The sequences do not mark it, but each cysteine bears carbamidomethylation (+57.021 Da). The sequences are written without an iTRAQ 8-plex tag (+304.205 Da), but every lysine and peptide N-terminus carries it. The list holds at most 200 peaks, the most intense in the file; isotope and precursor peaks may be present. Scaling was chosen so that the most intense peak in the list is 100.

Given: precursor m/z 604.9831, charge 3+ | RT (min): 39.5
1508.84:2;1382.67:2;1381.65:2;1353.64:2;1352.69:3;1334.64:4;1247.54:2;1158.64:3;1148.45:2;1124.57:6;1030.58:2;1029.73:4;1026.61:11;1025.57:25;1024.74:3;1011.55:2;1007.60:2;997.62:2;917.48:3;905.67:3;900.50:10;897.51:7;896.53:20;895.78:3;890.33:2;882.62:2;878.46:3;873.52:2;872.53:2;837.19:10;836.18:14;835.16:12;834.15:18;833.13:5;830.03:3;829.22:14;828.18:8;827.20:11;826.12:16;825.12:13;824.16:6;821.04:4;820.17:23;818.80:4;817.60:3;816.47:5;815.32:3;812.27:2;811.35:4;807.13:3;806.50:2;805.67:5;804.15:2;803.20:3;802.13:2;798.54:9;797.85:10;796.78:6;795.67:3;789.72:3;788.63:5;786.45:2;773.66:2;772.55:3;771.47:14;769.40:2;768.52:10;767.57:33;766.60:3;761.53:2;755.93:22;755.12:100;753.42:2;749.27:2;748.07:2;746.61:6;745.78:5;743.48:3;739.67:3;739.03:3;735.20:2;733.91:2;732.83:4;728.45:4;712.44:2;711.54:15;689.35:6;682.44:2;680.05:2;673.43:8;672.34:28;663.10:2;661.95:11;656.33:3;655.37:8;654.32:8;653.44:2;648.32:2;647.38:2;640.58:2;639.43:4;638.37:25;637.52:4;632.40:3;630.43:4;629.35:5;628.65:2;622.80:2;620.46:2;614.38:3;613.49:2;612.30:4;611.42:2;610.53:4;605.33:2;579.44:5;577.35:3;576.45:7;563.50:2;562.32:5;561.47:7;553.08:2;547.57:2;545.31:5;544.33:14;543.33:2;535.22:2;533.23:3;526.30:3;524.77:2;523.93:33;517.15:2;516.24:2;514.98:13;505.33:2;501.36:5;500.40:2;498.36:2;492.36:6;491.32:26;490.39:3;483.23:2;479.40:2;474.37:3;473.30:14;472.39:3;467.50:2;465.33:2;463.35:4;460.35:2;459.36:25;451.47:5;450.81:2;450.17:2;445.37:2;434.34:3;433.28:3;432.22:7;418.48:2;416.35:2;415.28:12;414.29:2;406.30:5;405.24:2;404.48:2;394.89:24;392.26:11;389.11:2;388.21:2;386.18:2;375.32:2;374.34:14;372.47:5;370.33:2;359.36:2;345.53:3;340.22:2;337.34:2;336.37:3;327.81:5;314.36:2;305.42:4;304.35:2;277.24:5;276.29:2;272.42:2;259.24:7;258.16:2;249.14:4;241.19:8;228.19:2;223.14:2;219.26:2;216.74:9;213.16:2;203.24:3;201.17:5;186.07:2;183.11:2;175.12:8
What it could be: {"SVFEEEVQETRR": "99%"}
Mass error: -2.5 ppm; Intensity explained: 40%; Source protein: Lamin B2 (Lmnb2, D3ZLC1); Neutral mass: 1811.927 Da; Residues the ladder does not order: Q8-E9, T10-R11
Labelled peaks: 175.12 -> y(1) | 216.74 -> y(3)^2 | 392.26 -> b(1) | 394.89 -> y(6)^2 | 415.28 -> y(3)-NH3 | 416.35 -> y(3)-NH3+i | 459.36 -> y(7)^2 | 463.35 -> a(2) | 473.30 -> b(2)-H2O | 474.37 -> b(2)-H2O+i | 491.32 -> b(2) | 492.36 -> b(2)+i | 514.98 -> y(8)-H2O^2 | 523.93 -> y(8)^2 | 544.33 -> y(4)-NH3 | 545.31 -> y(4)-NH3+i | 638.37 -> b(3) | 639.43 -> b(3)+i | 661.95 -> y(10)^2 | 672.34 -> y(5)-NH3 | 673.43 -> y(5)-NH3+i | 689.35 -> y(5) | 711.54 -> y(11)^2 | 767.57 -> b(4) | 768.52 -> b(4)+i | 771.47 -> y(6)-NH3 | 772.55 -> y(6)-NH3+i | 820.17 -> b(11)^2 | 878.46 -> b(5)-H2O | 896.53 -> b(5) | 897.51 -> b(5)+i | 900.50 -> y(7)-NH3 | 917.48 -> y(7) | 1025.57 -> b(6) | 1026.61 -> b(6)+i | 1124.57 -> b(7) | 1381.65 -> b(9) | 1382.67 -> b(9)+i

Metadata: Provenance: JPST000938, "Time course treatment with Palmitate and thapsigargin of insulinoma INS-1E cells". The origin of the sample is Rattus rattus. The digesting enzyme was trypsin. Spectra were acquired by CID fragmentation; the instrument was LTQ Orbitrap Velos. Low-resolution MS/MS; allow 0.5 m/z on fragment masses.